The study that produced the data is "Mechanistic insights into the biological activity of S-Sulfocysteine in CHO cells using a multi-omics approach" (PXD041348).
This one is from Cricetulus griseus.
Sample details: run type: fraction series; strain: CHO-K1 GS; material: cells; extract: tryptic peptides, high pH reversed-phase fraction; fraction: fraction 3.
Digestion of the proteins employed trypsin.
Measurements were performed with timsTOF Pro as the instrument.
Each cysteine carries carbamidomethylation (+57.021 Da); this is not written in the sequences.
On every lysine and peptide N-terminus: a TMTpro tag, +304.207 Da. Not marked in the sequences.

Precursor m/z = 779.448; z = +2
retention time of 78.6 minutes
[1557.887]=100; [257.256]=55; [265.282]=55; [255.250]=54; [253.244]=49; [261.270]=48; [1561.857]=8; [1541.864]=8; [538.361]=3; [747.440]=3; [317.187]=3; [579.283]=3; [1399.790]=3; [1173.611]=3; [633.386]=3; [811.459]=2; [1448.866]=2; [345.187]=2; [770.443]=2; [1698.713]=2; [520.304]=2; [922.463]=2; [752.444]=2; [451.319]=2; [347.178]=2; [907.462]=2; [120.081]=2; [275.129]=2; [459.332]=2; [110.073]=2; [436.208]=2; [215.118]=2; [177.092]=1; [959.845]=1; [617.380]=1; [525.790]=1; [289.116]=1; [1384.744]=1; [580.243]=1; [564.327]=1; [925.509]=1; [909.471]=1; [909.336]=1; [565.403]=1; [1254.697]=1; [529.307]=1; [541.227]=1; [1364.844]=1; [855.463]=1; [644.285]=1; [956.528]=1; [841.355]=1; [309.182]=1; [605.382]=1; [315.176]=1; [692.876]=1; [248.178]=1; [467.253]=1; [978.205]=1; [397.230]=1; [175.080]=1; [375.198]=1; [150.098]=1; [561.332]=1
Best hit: QSLNCLSK
Reliability: 90%
Calculated mass: 1556.8842 Da
Explained intensity: 25%
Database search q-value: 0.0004
Order not fixed by the main ion series: Q1-S2, L6-S7
What each peak is:
451.319	y1+
811.459	y4+
925.509	y5+
520.304	b2+
633.386	b3+
747.440	b4+
907.462	b5+
397.230	y4-H2O++
770.443	p-H2O++
1557.887	p+